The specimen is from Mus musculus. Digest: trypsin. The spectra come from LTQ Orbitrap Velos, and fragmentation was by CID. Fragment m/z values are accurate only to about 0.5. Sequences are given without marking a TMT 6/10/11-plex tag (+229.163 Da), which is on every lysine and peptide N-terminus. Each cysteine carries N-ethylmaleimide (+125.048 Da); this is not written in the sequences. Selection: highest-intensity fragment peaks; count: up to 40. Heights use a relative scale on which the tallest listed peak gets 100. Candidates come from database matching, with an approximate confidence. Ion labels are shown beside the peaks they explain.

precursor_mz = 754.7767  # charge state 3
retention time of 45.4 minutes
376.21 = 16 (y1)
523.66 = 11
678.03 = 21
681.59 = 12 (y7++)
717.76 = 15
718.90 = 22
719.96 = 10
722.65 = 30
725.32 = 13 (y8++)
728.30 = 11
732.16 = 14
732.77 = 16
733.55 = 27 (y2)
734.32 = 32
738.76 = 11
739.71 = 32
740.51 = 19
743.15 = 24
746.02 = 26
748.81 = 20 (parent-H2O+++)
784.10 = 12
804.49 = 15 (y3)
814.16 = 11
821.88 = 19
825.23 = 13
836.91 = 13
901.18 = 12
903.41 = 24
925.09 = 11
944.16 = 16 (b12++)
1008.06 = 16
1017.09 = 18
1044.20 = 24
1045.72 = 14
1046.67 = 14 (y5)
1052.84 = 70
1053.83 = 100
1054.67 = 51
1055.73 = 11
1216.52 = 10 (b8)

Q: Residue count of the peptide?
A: Its length is 13 residues.

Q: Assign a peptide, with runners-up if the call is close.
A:
1) TQQNLSWEEIAKK [very strong]

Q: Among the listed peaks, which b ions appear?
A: b8 and b12.

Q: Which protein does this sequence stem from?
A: 2-methoxy-6-polyprenyl-1,4-benzoquinol methylase, mitochondrial (Coq5, Q9CXI0), residues 142 to 154.

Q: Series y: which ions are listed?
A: y1, y2, y3, y5, y7 and y8.